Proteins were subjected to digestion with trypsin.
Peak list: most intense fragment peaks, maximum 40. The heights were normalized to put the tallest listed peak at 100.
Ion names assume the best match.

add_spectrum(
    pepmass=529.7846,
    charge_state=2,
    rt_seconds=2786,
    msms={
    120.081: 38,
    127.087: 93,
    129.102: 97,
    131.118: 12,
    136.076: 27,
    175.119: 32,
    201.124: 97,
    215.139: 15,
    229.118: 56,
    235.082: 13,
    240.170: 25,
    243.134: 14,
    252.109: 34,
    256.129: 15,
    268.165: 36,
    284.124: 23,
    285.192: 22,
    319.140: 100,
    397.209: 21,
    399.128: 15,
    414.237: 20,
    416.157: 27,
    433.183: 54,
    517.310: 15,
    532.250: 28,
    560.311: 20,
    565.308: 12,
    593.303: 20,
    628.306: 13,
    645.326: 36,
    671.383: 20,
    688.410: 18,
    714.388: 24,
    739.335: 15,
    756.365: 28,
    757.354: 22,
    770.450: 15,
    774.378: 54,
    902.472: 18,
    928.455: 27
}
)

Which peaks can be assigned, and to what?
319.140 = y(2); 774.378 = y(6); 433.183 = y(3); 268.165 = b(2)-17; 252.109 = internal-NH; 756.365 = y(6)-18; 532.250 = y(4); 136.076 = immonium Y; 416.157 = y(3)-17; 928.455 = y(7)-17; 757.354 = y(6)-17; 285.192 = b(2); 397.209 = b(3)-17; 414.237 = b(3); 215.139 = internal-EL-28; 243.134 = internal-EL; 628.306 = y(5)-17

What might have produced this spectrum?
IK[Carbamyl]ELVNHY - 0.85 or something else - 0.15